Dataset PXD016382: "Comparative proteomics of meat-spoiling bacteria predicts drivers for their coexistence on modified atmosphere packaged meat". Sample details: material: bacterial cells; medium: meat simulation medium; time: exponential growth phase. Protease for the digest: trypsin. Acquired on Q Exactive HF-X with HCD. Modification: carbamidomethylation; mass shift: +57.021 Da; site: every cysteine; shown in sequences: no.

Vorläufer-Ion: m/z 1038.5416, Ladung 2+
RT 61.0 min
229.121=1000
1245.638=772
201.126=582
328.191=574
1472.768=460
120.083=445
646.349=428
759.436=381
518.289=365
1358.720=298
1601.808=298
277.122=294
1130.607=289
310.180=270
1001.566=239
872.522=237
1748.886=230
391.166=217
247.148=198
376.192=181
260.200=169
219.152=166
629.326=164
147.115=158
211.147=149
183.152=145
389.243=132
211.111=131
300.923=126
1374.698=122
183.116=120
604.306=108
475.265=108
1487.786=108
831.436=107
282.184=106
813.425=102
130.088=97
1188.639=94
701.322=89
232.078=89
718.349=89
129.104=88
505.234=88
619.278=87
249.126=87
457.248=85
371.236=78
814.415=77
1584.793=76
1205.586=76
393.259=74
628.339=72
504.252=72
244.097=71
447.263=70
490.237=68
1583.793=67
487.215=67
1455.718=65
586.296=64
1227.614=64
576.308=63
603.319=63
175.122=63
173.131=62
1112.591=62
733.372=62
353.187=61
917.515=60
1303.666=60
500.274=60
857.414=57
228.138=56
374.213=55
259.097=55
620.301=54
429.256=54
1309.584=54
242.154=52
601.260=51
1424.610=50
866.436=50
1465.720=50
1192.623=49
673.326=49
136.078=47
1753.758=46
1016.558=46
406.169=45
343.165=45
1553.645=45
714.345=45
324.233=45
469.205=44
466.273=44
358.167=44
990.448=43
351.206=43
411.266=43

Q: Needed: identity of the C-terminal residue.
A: K (lysine).

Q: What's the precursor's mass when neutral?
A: Neutral mass: 2075.069 Da; formula: (m/z − 1.00728) × 2.

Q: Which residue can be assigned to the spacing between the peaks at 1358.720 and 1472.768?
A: The spacing comes out at 114.048. That corresponds to asparagine (N), residue mass 114.043.

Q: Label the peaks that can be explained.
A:
y(1) 147.115
y(2) 260.200
y(3) 389.243
y(4) 518.289
y(5) 646.349
y(6) 759.436
y(7) 872.522
y(8) 1001.566
y(9) 1130.607
y(10) 1245.638
y(11) 1358.720
y(12) 1472.768
y(13) 1601.808
y(14) 1748.886
b(2) 229.121
b(3) 328.191
b(4) 475.265
b(5) 604.306
b(6) 718.349
b(7) 831.436
y(1)-H2O 129.104
y(1)-NH3 130.088
y(3)-H2O 371.236
y(4)-H2O 500.274
y(5)-H2O 628.339
y(5)-NH3 629.326
y(9)-H2O 1112.591
y(13)-H2O 1583.793
y(13)-NH3 1584.793
y(14)-NH3²⁺ 866.436
b(2)-H2O 211.111
b(3)-H2O 310.180
b(4)-H2O 457.248
b(5)-H2O 586.296
b(6)-NH3 701.322
b(7)-H2O 813.425
b(7)-NH3 814.415
a(2) 201.126
a(4) 447.263
a(5) 576.308
internal VF-CO 219.152
internal NL 228.138
internal LQ 242.154
internal EN 244.097
internal VF 247.148
internal FE-CO 249.126
internal EE 259.097
internal FE 277.122
internal NLD 343.165
internal LDE 358.167
internal VFE 376.192
internal FEN 391.166
internal VFEN 490.237
internal FENL 504.252
Imm-F 120.083

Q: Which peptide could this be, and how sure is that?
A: EVVFENLDEELLQEELK [firm, 99%]

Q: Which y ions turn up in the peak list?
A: y1, y2, y3, y4, y5, y6, y7, y8, y9, y10, y11, y12, y13 and y14.